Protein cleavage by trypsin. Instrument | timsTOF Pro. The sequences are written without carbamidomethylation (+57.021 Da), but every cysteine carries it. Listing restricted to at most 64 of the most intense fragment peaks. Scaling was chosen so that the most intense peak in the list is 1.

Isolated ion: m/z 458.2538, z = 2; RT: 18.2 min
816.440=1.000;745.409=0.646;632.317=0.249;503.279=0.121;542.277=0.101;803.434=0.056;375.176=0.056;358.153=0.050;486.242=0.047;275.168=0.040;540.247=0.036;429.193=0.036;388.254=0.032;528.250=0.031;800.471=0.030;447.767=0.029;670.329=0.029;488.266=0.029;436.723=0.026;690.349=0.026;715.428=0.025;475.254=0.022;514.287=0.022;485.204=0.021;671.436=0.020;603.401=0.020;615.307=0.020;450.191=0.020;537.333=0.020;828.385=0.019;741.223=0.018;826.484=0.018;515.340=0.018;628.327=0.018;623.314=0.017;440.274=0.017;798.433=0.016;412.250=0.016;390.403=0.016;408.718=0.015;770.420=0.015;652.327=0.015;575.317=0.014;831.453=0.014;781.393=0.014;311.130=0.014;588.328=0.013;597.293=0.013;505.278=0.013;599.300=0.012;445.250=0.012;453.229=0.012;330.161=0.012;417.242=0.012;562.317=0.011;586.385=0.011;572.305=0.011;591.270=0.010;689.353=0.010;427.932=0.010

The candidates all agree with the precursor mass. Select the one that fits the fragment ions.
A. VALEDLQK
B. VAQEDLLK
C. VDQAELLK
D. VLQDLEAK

Best fit: A
Counting the matched b and y ions gives 6 for A, 2 for B, 1 for C and 1 for D.

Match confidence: firm
Peaks accounted for:
- y2, 275.168
- y3, 388.254
- y4, 503.279
- y5, 632.317
- y6, 745.409
- y7, 816.440
- y7++, 408.718
- y5-NH3, 615.307
- y7-H2O, 798.433
- ALED internal, 429.193